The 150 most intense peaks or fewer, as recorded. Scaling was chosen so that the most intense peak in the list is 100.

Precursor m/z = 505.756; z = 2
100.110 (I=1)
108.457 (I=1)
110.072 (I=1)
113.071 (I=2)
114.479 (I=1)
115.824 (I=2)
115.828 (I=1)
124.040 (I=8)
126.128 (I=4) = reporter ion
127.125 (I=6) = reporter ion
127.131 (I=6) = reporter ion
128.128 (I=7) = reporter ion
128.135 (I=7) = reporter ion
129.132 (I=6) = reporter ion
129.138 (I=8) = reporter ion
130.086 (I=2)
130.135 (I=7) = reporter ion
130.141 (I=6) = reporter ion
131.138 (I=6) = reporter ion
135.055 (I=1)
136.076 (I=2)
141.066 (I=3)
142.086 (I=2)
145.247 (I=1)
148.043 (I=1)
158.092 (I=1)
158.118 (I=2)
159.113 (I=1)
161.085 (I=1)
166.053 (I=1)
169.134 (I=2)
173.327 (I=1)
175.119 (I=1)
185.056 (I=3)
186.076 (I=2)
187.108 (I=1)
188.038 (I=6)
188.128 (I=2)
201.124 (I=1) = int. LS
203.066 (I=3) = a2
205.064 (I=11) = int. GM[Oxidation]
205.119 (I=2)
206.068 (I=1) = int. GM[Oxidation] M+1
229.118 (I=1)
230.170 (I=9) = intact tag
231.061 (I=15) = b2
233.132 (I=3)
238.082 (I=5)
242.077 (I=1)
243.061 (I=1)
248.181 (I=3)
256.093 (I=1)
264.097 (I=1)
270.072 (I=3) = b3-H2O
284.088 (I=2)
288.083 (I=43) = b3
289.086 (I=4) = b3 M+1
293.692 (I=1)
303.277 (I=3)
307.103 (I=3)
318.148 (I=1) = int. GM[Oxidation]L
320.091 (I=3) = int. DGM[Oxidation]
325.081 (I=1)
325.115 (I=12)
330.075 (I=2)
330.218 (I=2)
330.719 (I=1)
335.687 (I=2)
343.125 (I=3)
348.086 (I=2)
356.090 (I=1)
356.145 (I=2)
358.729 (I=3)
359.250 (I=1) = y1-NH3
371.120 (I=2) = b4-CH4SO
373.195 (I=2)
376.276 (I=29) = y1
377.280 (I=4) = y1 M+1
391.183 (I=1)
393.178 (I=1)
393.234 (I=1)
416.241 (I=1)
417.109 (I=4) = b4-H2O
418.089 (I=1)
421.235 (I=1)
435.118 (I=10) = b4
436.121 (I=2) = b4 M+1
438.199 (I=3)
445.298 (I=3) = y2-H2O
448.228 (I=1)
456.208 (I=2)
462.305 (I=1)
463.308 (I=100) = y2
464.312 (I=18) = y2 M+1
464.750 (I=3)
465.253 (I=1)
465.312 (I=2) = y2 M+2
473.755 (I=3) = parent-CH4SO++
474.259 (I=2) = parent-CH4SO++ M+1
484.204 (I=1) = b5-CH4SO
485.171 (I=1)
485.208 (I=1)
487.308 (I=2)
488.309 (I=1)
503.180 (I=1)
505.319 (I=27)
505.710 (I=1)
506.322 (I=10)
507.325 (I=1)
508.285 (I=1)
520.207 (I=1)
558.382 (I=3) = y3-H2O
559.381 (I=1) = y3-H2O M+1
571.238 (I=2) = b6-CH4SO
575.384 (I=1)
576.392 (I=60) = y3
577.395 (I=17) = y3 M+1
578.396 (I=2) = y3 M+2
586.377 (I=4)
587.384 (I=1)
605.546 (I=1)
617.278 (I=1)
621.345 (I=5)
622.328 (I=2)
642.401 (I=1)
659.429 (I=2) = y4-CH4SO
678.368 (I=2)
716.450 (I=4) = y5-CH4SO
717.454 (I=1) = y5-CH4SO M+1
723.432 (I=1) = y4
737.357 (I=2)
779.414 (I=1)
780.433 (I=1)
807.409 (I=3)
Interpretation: DDGM[Oxidation]LSK[TMT6plex] - 98%
Modifications: oxidation on M4 and a TMT 6/10/11-plex tag on K7; Formula: C38[13C]4H72N9[15N]O16S; Calculated monoisotopic mass: 1009.4953 Da; Bonds covered: 5 of 6; Species: Mus musculus; Order not shown by the fragments: none

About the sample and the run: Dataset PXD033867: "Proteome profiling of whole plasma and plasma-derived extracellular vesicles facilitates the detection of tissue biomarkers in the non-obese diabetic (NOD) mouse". The biological material was derived from Mus musculus. Sample conditions: strain: NOD; fraction: HiRIEF fraction 01. Enzymatic digestion was performed using trypsin. Spectra were recorded on Q Exactive HF using HCD fragmentation.